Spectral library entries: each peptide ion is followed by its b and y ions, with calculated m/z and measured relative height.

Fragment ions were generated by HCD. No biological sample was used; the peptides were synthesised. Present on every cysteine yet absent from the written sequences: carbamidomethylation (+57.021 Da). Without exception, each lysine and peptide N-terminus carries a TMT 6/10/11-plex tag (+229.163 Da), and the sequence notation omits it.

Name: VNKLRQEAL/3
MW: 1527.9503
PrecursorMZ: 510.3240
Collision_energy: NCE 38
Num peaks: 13
132.102 360 y1
203.139 220 y2
329.239 160 b1
400.773 569 b3^2+
443.282 999 b2
457.315 509 b4^2+
460.240 20 y4
535.366 250 b5^2+
543.845 40 y7^2+
600.867 170 y8^2+
616.341 60 y5
663.917 90 b7^2+
729.425 40 y6

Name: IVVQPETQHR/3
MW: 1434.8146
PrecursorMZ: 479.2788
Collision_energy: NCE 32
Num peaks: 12
175.119 140 y1
271.146 40 y4^2+
312.178 60 y2
343.254 170 b1
384.193 320 y6^2+
440.236 70 y3
442.323 869 b2
541.284 360 y4
541.391 889 b3
669.450 310 b4
670.327 160 y5
767.379 999 y6

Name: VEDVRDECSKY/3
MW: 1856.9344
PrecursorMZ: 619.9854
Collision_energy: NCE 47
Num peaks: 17
182.081 20 y1
329.239 190 b1
414.742 20 b5^2+
458.281 280 b2
472.256 100 b6^2+
536.777 10 b7^2+
539.339 100 y2
573.308 999 b3
593.790 10 y7^2+
626.371 140 y3
643.324 110 y8^2+
672.377 90 b4
786.402 90 y4
915.444 50 y5
1030.471 60 y6
1319.610 10 b9
1529.710 20 y10

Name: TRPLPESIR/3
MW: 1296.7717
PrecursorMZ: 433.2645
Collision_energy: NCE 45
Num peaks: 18
175.119 999 y1
244.163 135 b2^2+
288.203 67 y2
292.690 67 b3^2+
301.169 27 y5^2+
331.218 270 b1
349.232 230 b4^2+
375.235 391 y3
397.758 67 b5^2+
462.279 203 b6^2+
487.319 40 b2
504.278 257 y4
505.795 40 b7^2+
601.330 702 y5
697.456 27 b4
714.414 67 y6
811.467 297 y7
923.551 40 b6